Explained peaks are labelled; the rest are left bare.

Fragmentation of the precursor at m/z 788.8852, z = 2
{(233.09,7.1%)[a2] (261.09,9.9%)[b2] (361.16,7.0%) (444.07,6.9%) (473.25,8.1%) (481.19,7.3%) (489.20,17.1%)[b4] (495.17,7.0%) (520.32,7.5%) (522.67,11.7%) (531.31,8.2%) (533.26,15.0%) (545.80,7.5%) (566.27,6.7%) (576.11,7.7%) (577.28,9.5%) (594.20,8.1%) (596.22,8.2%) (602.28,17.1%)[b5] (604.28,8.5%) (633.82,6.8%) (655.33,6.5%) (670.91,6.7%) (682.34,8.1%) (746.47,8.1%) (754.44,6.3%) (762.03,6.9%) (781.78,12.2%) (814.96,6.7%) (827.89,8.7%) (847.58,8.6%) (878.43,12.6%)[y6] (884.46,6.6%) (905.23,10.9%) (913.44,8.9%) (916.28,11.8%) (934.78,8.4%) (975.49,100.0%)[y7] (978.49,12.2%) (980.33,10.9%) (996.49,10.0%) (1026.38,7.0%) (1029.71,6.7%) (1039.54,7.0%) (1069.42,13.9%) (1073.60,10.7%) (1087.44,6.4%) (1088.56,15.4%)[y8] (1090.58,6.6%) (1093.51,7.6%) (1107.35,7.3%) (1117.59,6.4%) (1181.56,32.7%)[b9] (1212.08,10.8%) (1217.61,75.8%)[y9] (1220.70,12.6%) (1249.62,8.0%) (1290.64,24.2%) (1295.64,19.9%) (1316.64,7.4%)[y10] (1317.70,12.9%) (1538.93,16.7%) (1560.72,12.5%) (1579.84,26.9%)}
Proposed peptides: {"MEVELPYRYITY": "99%"}
Mods: none | Molecular formula: C74H109N15O21S | Calculated monoisotopic mass: 1575.7643 Da | Precursor mass error: -5.4 ppm | Explained intensity: 36% | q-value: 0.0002 | From protein: Sphingosine-1-phosphate phosphatase 1 (SGPP1, Q9BX95) | Residues: 409-420 | Protein's organism: Homo sapiens | Measured neutral mass: 1575.756 Da

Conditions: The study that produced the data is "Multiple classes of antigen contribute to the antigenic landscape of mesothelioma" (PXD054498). Sampled organism(s): Homo sapiens. The study maps the HLA class I immunopeptidome of mesothelioma to find candidate vaccine antigens such as cancer-testis antigens, endogenous retrovirus peptides and modified peptides. This deposit holds four pleural effusion cell samples, one per patient with epithelioid mesothelioma, each analysed once; there is no control group. Proteolytic digestion was not part of the sample preparation. Mass spectrometer used: Bruker Daltonics timsTOF series.